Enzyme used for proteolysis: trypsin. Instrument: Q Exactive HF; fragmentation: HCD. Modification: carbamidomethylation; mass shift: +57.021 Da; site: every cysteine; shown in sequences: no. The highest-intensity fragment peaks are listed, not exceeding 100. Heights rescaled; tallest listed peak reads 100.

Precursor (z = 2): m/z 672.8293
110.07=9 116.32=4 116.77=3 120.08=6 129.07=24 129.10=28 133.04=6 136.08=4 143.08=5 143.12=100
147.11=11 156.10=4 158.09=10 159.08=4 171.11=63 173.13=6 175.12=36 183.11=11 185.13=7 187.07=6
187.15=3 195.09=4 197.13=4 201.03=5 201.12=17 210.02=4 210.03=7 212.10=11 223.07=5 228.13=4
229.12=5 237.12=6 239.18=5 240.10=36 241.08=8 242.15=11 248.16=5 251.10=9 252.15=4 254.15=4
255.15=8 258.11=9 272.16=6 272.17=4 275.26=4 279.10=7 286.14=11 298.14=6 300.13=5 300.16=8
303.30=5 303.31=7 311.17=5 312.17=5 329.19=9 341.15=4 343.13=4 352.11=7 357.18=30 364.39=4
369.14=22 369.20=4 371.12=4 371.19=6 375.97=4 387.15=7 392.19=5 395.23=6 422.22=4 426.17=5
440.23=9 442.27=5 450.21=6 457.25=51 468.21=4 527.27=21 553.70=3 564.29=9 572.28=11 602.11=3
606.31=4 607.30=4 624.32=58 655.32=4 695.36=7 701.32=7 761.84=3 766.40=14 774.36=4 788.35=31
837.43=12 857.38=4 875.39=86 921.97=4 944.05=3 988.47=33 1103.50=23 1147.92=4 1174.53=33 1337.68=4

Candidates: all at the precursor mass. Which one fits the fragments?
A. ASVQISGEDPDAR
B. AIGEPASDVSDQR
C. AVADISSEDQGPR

C, peptide AVADISSEDQGPR.

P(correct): 0.90
Assignments:
175.12,y1
272.17,y2
329.19,y3
457.25,y4
572.28,y5
701.32,y6
788.35,y7
875.39,y8
988.47,y9
1103.50,y10
1174.53,y11
171.11,b2
242.15,b3
357.18,b4
158.09,y1-17
255.15,y2-17
312.17,y3-17
440.23,y4-17
857.38,y8-18
143.12,a2
159.08,int(AD-28)
173.13,int(IS-28)
183.11,int(IS-18)
187.07,int(AD)
201.12,int(IS)
229.12,int(DI)
286.14,int(VAD)
300.16,int(ADI)